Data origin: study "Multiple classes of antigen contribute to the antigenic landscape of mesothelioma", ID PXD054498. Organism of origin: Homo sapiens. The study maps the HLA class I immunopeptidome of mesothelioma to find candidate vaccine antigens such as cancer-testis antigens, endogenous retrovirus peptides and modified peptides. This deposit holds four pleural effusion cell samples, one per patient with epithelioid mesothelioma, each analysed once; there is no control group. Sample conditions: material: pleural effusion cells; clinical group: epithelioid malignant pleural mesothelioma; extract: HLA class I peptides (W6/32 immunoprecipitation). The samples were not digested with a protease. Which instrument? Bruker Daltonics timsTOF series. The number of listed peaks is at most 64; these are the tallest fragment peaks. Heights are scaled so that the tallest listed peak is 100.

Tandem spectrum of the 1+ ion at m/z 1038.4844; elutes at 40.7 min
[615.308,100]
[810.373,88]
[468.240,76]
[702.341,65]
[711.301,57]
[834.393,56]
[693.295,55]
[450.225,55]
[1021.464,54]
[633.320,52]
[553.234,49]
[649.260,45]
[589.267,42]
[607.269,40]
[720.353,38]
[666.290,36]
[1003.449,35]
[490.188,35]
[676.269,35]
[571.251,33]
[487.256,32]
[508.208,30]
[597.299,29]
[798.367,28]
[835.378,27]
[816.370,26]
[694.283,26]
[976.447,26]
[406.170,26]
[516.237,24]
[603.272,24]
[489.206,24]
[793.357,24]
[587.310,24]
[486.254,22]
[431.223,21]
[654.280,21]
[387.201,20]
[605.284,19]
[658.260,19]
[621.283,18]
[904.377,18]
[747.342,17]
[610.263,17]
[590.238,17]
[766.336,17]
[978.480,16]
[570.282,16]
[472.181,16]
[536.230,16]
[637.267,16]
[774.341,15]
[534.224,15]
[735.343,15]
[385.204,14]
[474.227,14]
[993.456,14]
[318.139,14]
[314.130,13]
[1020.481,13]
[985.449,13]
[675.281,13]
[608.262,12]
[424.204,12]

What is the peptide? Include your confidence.
EVVGTFSNW
Reliability: 0.99
Alternative assignments: n/a

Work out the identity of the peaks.
406.170 = y3; 553.234 = y4; 654.280 = y5; 711.301 = y6; 810.373 = y7; 385.204 = b4; 486.254 = b5; 633.320 = b6; 720.353 = b7; 834.393 = b8; 637.267 = y5-NH3; 693.295 = y6-H2O; 694.283 = y6-NH3; 793.357 = y7-NH3; 468.240 = b5-H2O; 615.308 = b6-H2O; 702.341 = b7-H2O; 816.370 = b8-H2O; 1020.481 = prec-H2O; 1021.464 = prec-NH3

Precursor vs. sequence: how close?
Since the calculated m/z is 1038.4891, the error works out to -4.5 ppm.

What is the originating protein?
Mucin-3A (MUC3A, Q02505), residues 3277 to 3285; the same sequence is also encoded elsewhere (other genes: 1).